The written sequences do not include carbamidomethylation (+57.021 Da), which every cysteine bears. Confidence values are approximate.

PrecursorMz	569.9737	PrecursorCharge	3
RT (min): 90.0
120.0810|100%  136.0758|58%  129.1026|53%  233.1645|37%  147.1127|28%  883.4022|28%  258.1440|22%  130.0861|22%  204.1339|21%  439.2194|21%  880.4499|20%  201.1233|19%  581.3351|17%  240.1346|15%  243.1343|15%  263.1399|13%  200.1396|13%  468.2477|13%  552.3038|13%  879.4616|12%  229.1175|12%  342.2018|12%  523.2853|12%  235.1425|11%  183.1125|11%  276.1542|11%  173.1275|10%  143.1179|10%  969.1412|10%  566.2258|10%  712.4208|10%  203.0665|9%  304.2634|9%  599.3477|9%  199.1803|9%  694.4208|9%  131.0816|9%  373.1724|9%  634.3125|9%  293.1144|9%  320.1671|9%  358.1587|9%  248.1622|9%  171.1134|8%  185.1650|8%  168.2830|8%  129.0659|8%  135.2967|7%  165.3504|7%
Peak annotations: [(147.1127, "y1 +K"), (276.1542, "y2 +E"), (439.2194, "y3 +Y"), (552.3038, "y4 +I"), (883.4022, "y7 +SDE"), (258.1440, "b2 +EK"), (373.1724, "b3 +D"), (599.3477, "b5 +IL"), (712.4208, "b6 +I"), (129.1026, "y1-H2O"), (130.0861, "y1-NH3"), (240.1346, "b2-H2O"), (468.2477, "b4-H2O"), (581.3351, "b5-H2O"), (694.4208, "b6-H2O"), (342.2018, "int DIL"), (358.1587, "int DEI"), (136.0758, "Y immonium")]
Peptide matches:
  EKDILILSDEIYEK - secure, 99%
Mods: none; Explained intensity: 44%; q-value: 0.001; Order taken from the database: E1-K2, S8-E10

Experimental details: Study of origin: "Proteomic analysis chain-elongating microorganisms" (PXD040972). Sample conditions: organism: Clostridium kluyveri-dominated enrichment culture; material: cell pellet; medium: mineral medium. Peptides were generated by digestion with trypsin. Spectra from Q Exactive, fragmentation method HCD.